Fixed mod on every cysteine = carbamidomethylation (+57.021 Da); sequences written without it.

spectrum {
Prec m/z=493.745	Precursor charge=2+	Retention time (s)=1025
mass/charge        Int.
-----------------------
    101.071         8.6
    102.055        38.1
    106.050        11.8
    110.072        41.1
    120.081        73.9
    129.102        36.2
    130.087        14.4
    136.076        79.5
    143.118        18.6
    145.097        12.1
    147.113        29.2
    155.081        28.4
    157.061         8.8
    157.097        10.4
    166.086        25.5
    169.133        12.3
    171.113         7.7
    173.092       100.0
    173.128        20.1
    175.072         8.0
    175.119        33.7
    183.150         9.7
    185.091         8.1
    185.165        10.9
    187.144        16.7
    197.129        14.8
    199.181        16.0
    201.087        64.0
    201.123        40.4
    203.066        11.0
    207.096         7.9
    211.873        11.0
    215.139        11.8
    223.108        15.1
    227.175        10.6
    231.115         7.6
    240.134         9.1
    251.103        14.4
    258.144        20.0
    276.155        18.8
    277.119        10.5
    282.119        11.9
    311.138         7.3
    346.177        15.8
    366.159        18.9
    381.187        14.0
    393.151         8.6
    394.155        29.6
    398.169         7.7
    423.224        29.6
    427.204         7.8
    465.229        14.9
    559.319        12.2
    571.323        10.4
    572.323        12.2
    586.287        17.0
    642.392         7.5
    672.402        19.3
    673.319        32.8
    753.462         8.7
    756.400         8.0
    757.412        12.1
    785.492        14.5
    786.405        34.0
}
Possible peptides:
1. AELSYFEK | firm, 99%
Formula: C46H67N9O15
Intensity explained: 46%
Bonds covered: 6 of 7
Protein: Coatomer subunit alpha (COP1, P53622)
Stretches of unproven order: A1-E2
Peak assignments:
| m/z | ion |
|---|---|
| 102.055 | imm(E) |
| 120.081 | imm(F) |
| 129.102 | y1-H2O |
| 130.087 | y1-NH3 |
| 136.076 | imm(Y) |
| 147.113 | y1 |
| 173.092 | a2 |
| 201.087 | b2 |
| 258.144 | y2-H2O |
| 276.155 | y2 |
| 398.169 | internal-SYF |
| 423.224 | y3 |
| 586.287 | y4 |
| 673.319 | y5 |
| 786.405 | y6 |

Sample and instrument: Sample: Saccharomyces cerevisiae. Recorded for this sample: material: affinity-purified protein complexes from cell lysate; medium: YPD rich medium; time: grown to OD600 1.0; extract: anti-FLAG or IgG bead affinity purification, on-bead trypsin digest. Digestion was done with trypsin. Spectra were acquired by HCD fragmentation; the instrument was Q Exactive HF.